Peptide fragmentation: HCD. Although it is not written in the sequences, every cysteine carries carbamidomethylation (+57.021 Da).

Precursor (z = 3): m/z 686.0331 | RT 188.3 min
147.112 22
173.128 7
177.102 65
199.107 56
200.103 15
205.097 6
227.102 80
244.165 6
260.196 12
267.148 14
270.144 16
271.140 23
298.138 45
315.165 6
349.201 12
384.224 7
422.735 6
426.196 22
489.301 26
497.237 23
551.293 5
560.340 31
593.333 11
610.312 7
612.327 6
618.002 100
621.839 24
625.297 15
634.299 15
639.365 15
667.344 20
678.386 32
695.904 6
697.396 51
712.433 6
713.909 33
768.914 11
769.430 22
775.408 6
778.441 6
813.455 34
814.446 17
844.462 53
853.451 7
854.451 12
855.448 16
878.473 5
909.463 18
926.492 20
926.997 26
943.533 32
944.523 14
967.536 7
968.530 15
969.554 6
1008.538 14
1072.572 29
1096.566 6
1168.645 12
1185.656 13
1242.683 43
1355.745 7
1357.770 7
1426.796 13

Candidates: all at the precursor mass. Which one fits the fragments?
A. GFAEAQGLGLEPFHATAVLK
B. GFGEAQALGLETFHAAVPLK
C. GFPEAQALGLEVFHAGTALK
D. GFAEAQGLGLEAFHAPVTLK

Best fit: C
How many b and y ions does each candidate match? 4 for A, 4 for B, 20 for C and 4 for D.

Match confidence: firm, 99%
Peak labels: 618.00 y18 3+, 227.10 int(PE), 177.10 a2, 199.11 int(PE-CO), 844.46 y8, 697.40 y7, 298.14 int(PEA), 1242.68 y12, 813.46 y16 2+, 713.91 y14 2+, 943.53 y9, 678.39 y13 2+, 560.34 y6, 1072.57 y10, 489.30 y5, 927.00 y18 2+ 13C, 621.84 y12 2+, 497.24 int(PEAQA), 271.14 int(AQA), 147.11 y1, 426.20 int(PEAQ), 926.49 y18 2+, 200.10 int(AQ), 1185.66 y11, 1426.80 y14, 349.20 y7 2+, 260.20 y2, 593.33 y11 2+, 610.31 int(PEAQAL), 384.22 int(AQAL), 422.74 y8 2+, 205.10 b2